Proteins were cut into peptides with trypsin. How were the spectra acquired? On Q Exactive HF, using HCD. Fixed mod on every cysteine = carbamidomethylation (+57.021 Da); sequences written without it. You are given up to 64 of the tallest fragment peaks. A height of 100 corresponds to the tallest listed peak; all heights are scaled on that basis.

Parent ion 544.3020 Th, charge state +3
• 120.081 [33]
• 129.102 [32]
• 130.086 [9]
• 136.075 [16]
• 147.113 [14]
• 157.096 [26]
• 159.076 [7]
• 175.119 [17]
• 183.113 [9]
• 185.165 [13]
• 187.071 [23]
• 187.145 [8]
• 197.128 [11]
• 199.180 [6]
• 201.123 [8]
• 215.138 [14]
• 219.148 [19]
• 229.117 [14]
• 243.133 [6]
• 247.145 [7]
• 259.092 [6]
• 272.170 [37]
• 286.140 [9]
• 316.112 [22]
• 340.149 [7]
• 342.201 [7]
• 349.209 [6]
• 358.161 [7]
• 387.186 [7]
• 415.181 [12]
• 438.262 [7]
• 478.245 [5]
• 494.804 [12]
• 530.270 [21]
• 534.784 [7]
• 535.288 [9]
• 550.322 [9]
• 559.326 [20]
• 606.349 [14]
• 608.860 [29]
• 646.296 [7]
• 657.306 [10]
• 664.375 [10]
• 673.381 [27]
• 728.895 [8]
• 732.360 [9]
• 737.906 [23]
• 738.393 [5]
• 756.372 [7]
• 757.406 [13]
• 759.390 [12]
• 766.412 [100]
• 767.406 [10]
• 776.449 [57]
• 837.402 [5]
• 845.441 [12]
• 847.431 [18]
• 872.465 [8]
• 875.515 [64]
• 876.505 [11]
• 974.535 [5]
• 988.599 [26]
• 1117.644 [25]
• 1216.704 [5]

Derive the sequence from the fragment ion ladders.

The 3+ precursor ion, m/z 544.3020, has neutral mass 1629.884 Da.

y series, reading in from the C-terminus, initial value water plus a proton (19.018):
y1 147.113: +128.095 = K
y3 349.209: +202.096 = a gap that fits A + M, or T + T (order open)
y4 478.245: +129.036 = E
y5 606.349: +128.104 = K
y7 776.449: +170.100 = a gap that fits A + V, or G + L/I (order open)
y8 875.515: +99.066 = V
y9 988.599: +113.084 = L/I
y10 1117.644: +129.045 = E
y11 1216.704: +99.060 = V
The gap from the last y ion to the whole peptide (MH+) is 414.19, which corresponds to a gap, left open

From a start of one proton (1.007), the b ions read from the N-terminal end:
b ion 157.096: +156.089 = a gap that fits R, or G + V (order open)
b ion 286.140: +129.044 = E
b ion 415.181: +129.041 = E
b ion 756.372: +341.191 = a gap, left open

So far the sequence reads (156.089 Da)EEVELV(170.100 Da)KE(202.096 Da)K, with masses in place of the unread parts. Each L may be isoleucine.

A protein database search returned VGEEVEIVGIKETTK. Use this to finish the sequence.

156.089: VG, 156.090 by calculation
170.100: GI, 170.106 by calculation
202.096: TT, 202.095 by calculation
The whole peptide comes to 1629.883 Da, against 1629.884 measured.

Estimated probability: 99%
Peak annotations:
a2	129.102
y1-NH3	130.086
y1	147.113
b2	157.096
internal GE-CO	159.076
internal GE	187.071
internal EV-CO	201.123
internal EI-CO	215.138
internal EV	229.117
internal EI	243.133
internal EE	259.092
b3	286.140
internal GEE	316.112
internal EEV-H2O	340.149
internal VEI	342.201
y3	349.209
internal EEV	358.161
a4	387.186
b4	415.181
y8(2+)	438.262
y4	478.245
y9(2+)	494.804
y10-H2O(2+)	550.322
y10(2+)	559.326
y5	606.349
y11(2+)	608.860
y12-H2O(2+)	664.375
y12(2+)	673.381
y13-H2O(2+)	728.895
y13(2+)	737.906
b7	756.372
y14-H2O(2+)	757.406
y14(2+)	766.412
y7	776.449
y8	875.515
y9	988.599
y10	1117.644
y11	1216.704